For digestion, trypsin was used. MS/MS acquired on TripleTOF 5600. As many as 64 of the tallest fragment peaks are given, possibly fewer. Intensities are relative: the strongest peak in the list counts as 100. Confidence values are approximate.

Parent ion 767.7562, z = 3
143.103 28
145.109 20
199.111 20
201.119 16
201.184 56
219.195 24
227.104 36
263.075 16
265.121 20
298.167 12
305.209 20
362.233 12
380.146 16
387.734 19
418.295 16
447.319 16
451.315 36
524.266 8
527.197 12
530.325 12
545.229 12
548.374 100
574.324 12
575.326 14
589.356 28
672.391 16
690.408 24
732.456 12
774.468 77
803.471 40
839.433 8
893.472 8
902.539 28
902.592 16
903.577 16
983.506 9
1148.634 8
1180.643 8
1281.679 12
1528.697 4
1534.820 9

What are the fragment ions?
intact tag 305.209, b1 362.233, int TYD 380.146, y4 2+ 387.734, a2 447.319, y1 451.315, y2 548.374, b3 589.356, b4-H2O 672.391, b4 690.408, y4 774.468, b9 1281.679

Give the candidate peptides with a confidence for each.
[iTRAQ8plex]-GINTLVTYDM[Oxidation]VPEPK[iTRAQ8plex]
How sure: high
Other contenders: none in contention